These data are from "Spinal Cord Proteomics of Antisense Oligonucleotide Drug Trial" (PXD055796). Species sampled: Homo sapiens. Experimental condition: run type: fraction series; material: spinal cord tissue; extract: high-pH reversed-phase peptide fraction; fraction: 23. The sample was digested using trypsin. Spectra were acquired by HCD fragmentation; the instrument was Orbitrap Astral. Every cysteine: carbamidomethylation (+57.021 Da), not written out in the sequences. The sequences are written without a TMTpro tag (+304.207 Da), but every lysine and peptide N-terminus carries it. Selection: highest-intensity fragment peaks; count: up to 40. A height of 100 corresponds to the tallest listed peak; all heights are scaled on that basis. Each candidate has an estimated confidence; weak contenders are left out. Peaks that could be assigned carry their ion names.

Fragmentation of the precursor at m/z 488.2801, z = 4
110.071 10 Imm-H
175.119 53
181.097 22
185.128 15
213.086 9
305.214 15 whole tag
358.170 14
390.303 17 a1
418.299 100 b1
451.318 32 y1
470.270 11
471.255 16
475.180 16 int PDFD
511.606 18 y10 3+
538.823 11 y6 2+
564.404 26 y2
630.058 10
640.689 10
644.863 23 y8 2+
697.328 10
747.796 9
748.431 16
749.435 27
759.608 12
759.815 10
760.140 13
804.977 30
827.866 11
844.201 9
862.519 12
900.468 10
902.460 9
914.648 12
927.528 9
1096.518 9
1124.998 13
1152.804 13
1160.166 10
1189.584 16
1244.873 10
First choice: IPM(ox)PDFDLHLK
Reliability: 0.99
Close rivals: none found
Modified residues: oxidation on M3 | Monoisotopic mass: 1949.0942 Da | Precursor error: -1.5 ppm | Matched intensity: 38% | Bonds covered: 5 of 10 | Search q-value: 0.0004 | Precursor neutral mass: 1949.091 Da | Residues whose order the peaks leave open: P2-M3, P4-D5, F6-H9